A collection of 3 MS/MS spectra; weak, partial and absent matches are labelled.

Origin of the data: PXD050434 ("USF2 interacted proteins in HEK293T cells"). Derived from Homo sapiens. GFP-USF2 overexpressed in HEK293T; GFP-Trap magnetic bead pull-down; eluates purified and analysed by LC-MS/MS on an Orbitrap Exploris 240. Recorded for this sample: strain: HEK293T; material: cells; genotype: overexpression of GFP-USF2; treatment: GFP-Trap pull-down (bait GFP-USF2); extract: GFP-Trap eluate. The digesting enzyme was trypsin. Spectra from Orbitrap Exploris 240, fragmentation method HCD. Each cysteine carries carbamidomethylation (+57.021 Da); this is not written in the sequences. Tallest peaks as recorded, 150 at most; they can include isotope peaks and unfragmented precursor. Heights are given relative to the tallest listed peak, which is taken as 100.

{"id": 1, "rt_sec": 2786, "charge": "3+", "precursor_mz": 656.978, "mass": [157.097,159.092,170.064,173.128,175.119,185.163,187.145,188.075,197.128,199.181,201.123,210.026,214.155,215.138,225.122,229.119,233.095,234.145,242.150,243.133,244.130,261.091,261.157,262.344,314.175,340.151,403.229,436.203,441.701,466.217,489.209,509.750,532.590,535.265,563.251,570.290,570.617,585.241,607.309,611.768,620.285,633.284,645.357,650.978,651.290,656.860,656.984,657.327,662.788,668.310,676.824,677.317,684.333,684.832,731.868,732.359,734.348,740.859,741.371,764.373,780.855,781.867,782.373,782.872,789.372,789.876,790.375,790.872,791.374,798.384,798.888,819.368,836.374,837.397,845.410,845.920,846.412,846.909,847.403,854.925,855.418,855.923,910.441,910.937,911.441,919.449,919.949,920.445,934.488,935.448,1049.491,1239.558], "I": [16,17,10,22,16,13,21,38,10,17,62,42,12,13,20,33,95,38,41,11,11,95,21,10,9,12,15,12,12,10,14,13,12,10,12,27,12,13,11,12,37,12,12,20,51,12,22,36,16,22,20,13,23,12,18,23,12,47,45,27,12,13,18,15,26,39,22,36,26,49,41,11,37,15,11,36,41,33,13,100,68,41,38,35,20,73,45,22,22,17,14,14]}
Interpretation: MEIDLKDLEAQIEAANK with a calcium ion in place of two protons (+37.947 Da); the site is not settled (prob. 90%)
Assignments: 261.16 y2+ | 403.23 y4+ | 645.36 y6+ | 1239.56 y11+ | 620.29 y11++ | 684.33 y12++ | 740.86 y13++ | 798.38 y14++ | 532.59 y14+++ | 854.93 y15++ | 570.29 y15+++ | 919.45 y16++ | 261.09 b2+ | 489.21 b4+ | 845.41 b7+ | 563.25 b9++ | 662.79 b11++ | 819.37 b14++ | 244.13 y2-NH3+ | 314.18 y6-H2O++ | 611.77 y11-NH3++ | 731.87 y13-H2O++ | 732.36 y13-NH3++ | 789.37 y14-H2O++ | 789.88 y14-NH3++ | 845.92 y15-H2O++ | 846.41 y15-NH3++ | 910.44 y16-H2O++ | 233.10 a2+ | 650.98 prec-H2O+++ | 656.98 prec+++ | 201.12 internal ID-CO | 214.16 internal QI-CO | 215.14 internal EI-CO | 225.12 internal EI-H2O | 229.12 internal ID | 242.15 internal QI | 243.13 internal EI | 684.83 y12++ M+1 | 790.38 y14-NH3++ M+1 | 790.87 y14-NH3++ M+2 | 791.37 y14-NH3++ M+3 | 798.89 y14++ M+1 | 846.91 y15-NH3++ M+1 | 847.40 y15-NH3++ M+2 | 910.94 y16-H2O++ M+1 | 911.44 y16-H2O++ M+2 | 919.95 y16++ M+1 | 920.45 y16++ M+2

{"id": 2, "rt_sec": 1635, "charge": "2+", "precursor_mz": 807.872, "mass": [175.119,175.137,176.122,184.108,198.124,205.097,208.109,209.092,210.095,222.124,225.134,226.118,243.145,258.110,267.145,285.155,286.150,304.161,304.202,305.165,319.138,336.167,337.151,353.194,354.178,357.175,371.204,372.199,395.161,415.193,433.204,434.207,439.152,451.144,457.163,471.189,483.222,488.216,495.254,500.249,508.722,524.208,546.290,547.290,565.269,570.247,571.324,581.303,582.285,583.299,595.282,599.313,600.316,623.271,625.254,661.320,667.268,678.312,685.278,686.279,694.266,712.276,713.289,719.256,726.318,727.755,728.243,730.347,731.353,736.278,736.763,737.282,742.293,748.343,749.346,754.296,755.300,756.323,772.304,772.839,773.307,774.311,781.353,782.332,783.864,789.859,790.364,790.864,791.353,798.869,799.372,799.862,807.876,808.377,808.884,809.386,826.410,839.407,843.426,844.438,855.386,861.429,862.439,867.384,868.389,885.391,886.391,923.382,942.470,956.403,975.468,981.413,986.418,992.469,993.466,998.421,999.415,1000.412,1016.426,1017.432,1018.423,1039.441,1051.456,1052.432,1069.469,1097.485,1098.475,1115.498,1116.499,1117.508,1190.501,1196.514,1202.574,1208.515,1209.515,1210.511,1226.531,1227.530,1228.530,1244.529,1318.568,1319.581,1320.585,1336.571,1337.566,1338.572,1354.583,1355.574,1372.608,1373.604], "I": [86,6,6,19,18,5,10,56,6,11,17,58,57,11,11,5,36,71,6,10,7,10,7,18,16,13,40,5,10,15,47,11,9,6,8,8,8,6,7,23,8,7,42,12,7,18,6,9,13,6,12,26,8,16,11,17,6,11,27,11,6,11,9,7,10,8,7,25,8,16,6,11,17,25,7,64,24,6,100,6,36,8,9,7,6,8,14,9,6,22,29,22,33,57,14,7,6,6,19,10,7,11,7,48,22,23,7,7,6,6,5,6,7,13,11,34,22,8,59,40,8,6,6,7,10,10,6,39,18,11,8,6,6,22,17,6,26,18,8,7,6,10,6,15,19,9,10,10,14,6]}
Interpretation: NKQEVMISDLEER with an aluminium ion in place of three protons (+23.958 Da) (unlocalised) (prob. 90%)
Assignments: 175.12 y1+ | 304.16 y2+ | 433.20 y3+ | 546.29 y4+ | 685.28 y5+ | 772.30 y6+ | 885.39 y7+ | 1016.43 y8+ | 508.72 y8++ | 1115.50 y9+ | 1244.53 y10+ | 1372.61 y11+ | 243.15 b2+ | 371.20 b3+ | 500.25 b4+ | 599.31 b5+ | 730.35 b6+ | 843.43 b7+ | 1069.47 b9+ | 286.15 y2-H2O+ | 415.19 y3-H2O+ | 667.27 y5-H2O+ | 754.30 y6-H2O+ | 867.38 y7-H2O+ | 998.42 y8-H2O+ | 1097.49 y9-H2O+ | 1226.53 y10-H2O+ | 1354.58 y11-H2O+ | 225.13 b2-H2O+ | 226.12 b2-NH3+ | 353.19 b3-H2O+ | 354.18 b3-NH3+ | 483.22 b4-NH3+ | 581.30 b5-H2O+ | 582.29 b5-NH3+ | 826.41 b7-NH3+ | 1051.46 b9-H2O+ | 1052.43 b9-NH3+ | 571.32 a5+ | 798.87 prec-H2O++ | 799.37 prec-NH3++ | 807.88 prec++ | 258.11 internal QE | 357.18 internal QEV | 488.22 internal QEVM | 176.12 y1+ M+1 | 305.17 y2+ M+1 | 434.21 y3+ M+1 | 547.29 y4+ M+1 | 600.32 b5+ M+1 | 686.28 y5+ M+1 | 731.35 b6+ M+1 | 755.30 y6-H2O+ M+1 | 773.31 y6+ M+1 | 774.31 y6+ M+2 | 808.38 prec++ M+1 | 808.88 prec++ M+2 | 809.39 prec++ M+3 | 868.39 y7-H2O+ M+1 | 886.39 y7+ M+1 | 1017.43 y8+ M+1 | 1116.50 y9+ M+1 | 1117.51 y9+ M+2 | 1227.53 y10-H2O+ M+1 | 1228.53 y10-H2O+ M+2 | 1373.60 y11+ M+1

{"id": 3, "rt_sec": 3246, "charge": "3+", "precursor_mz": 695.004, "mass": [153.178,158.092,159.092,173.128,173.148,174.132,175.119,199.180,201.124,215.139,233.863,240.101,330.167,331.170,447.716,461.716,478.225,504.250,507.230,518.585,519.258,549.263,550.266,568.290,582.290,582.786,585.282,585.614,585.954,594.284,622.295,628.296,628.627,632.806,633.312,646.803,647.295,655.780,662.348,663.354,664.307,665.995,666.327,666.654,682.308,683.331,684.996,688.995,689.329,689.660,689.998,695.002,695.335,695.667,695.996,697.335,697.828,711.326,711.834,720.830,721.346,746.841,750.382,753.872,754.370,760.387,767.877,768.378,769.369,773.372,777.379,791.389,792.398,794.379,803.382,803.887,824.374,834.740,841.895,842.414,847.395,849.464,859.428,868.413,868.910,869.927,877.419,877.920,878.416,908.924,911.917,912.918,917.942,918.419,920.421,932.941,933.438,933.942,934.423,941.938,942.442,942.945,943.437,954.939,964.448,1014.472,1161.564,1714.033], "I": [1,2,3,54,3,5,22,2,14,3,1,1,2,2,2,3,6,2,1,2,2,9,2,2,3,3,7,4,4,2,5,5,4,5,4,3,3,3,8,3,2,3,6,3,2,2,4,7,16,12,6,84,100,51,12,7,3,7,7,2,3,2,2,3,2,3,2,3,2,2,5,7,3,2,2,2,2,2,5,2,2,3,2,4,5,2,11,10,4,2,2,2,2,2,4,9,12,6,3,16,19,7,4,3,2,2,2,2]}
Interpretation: unidentified